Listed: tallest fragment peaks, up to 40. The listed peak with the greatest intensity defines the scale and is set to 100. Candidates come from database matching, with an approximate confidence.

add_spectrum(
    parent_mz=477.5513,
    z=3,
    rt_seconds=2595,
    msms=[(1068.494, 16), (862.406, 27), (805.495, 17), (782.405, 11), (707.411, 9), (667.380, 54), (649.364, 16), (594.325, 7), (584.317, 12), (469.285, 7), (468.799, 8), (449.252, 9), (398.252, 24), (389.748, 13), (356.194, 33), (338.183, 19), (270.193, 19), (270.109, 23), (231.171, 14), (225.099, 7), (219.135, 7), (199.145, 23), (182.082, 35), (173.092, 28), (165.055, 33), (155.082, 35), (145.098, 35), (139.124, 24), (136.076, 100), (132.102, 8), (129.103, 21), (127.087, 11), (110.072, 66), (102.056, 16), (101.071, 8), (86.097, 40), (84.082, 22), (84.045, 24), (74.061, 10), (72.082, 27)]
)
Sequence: RLQEGYDHSYY
Posterior probability: 99%
Formula: C64H87N17O21
Monoisotopic mass: 1429.6262 Da
Mass error: +4.1 ppm
Explained intensity: 43%
Backbone bonds with an ion: 5 of 10
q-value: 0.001
Protein: S-formylglutathione hydrolase (ESD, P10768)
Species: Homo sapiens
Neutral mass: 1429.632 Da
Order not fixed by the main ion series: R1-L2, E4-G5, Y6-D7, H8-Y10
Annotated peaks:
182.08 → y1
270.19 → b2
398.25 → b3
584.32 → b5
862.41 → b7
127.09 → b2-17(2+)
1068.49 → b9-18
84.05 → immonium E-18
86.10 → immonium L/I
101.07 → immonium Q
102.06 → immonium E
110.07 → immonium H
136.08 → immonium Y

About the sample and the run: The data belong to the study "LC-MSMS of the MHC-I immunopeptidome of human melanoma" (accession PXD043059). The analysed material came from Homo sapiens. The sample: extract: MHC class I immunoprecipitated peptides. Measurement was carried out with no protease digestion. Tandem mass spectra were obtained on orbitrap.